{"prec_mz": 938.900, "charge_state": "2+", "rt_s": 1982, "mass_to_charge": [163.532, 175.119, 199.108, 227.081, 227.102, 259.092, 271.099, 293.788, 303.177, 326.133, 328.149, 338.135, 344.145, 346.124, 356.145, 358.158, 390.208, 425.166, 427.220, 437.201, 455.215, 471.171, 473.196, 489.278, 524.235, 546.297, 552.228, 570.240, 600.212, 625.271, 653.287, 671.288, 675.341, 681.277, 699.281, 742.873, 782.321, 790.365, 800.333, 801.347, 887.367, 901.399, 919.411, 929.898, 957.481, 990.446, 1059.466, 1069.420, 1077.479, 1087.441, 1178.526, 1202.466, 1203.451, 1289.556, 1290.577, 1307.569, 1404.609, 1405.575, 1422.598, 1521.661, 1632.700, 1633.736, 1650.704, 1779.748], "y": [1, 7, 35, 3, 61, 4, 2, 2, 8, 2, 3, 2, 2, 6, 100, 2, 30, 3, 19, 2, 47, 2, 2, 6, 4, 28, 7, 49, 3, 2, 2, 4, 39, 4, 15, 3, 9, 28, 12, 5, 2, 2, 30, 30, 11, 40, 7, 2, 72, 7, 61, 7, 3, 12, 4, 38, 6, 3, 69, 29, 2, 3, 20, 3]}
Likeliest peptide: PEEVDETSAEDEGVSQR
Confidence: 99%
Modifications: none; Chemical formula: C74H117N21O36; Calculated monoisotopic mass: 1875.7970 Da; Intensity explained: 94%; Protein: Chloride intracellular channel protein 1 (CLIC1, O00299); Protein positions: 149-165; Organism: Homo sapiens
Marked peaks:
y1 175.119
a2 199.108
b2 227.102
int. EE 259.092
y2 303.177
int. EVD-H2O 326.133
a3 328.149
b3-H2O 338.135
int. EVD 344.145
int. DET 346.124
b3 356.145
int. EEV 358.158
y3 390.208
a4 427.220
b4-H2O 437.201
b4 455.215
y4 489.278
y5 546.297
b5-H2O 552.228
b5 570.240
a6 671.288
y6 675.341
b6-H2O 681.277
b6 699.281
b7-H2O 782.321
y7 790.365
b7 800.333
b8 887.367
y8-H2O 901.399
y8 919.411
prec-H2O 2+ 929.898
y9 990.446
y10-H2O 1059.466
y10 1077.479
b10 1087.441
y11 1178.526
b11 1202.466
y12-H2O 1289.556
y12 1307.569
y13-NH3 1405.575
y13 1422.598
y14 1521.661
y15-H2O 1632.700
y15 1650.704
y16 1779.748

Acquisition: The sample was prepared from Homo sapiens. The fragmentation method was HCD.